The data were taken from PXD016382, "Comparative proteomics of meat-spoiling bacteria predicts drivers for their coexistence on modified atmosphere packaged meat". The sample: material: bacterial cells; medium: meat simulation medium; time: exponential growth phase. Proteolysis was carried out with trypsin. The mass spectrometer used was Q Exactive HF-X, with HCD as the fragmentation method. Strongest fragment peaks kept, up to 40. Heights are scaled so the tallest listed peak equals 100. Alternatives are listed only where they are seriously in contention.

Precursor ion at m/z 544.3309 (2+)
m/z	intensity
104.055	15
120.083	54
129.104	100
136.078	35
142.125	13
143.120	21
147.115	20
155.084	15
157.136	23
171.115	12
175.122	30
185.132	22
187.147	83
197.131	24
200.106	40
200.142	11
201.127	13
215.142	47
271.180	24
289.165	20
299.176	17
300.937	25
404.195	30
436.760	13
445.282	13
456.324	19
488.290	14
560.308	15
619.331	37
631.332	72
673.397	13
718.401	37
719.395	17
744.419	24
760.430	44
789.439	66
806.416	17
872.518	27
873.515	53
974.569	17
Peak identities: {"y1-H2O": 129.104, "y1": 147.115, "a2": 187.147, "b2-H2O": 197.131, "b2": 215.142, "internal-GQI": 299.176, "y4": 445.282, "y5": 560.308, "y6": 673.397, "y7": 760.430, "y8": 873.515, "y9": 974.569}
Possible peptides:
1. ITLSIDGQIK (99%)
Modifications: none; Molecular formula: C48H86N12O16; Calculated mass: 1086.6285 Da; Error: +17.2 ppm; Matched intensity: 38%; Backbone bonds with an ion: 7 of 9; Precursor neutral mass: 1086.647 Da; Order not shown by the fragments: G7-I9
Probably co-isolated: TIKLPLMDR [z=2] - y1 175.122, b4 456.324, y5 631.332, y6 744.419, y7 872.518